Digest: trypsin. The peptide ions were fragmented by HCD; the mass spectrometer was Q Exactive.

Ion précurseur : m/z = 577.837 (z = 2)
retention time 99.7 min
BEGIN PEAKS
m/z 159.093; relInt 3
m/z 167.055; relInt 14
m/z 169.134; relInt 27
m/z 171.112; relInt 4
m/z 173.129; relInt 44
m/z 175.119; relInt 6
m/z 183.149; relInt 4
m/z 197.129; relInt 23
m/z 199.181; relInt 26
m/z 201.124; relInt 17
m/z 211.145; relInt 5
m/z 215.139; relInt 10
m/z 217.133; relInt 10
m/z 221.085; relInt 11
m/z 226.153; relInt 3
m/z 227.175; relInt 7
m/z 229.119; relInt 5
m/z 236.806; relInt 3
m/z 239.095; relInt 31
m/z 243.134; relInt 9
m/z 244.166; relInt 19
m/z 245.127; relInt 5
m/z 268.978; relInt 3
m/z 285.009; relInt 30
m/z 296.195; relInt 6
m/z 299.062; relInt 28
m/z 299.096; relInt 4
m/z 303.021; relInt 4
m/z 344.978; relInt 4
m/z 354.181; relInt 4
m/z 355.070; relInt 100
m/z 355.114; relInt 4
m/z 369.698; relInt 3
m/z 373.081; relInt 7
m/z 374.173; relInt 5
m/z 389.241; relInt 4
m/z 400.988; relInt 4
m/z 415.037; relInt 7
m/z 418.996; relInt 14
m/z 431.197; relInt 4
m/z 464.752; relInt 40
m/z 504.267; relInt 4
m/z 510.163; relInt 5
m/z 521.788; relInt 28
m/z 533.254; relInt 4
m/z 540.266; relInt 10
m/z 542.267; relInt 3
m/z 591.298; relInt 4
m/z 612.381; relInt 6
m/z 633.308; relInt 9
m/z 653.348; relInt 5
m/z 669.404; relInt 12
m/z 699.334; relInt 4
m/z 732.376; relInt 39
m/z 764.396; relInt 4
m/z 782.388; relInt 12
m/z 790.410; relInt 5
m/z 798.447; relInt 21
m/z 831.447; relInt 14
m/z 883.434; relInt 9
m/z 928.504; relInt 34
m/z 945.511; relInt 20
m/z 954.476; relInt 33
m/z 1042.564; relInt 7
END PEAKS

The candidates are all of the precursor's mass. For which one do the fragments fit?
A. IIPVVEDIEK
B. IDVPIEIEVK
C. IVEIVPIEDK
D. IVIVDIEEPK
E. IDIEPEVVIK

The peptide is IIPVVEDIEK (A).

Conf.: high
Peak identities: y8++ = 464.752 | y6 = 732.376 | y8 = 928.504 | a2 = 199.181 | y7 = 831.447 | int(PVVED) = 540.266 | y5 = 633.308 | b2 = 227.175 | int(PVV) = 296.195 | int(PVVEDI) = 653.348 | y3 = 389.241 | y4 = 504.267
Likely also present: IPFEGPIAGVR (2+, m/z 578.33): y1 = 175.119 | b2 = 211.145 | y6 = 612.381 | y7 = 669.404 | y8 = 798.447 | y9 = 945.511 | y10 = 1042.564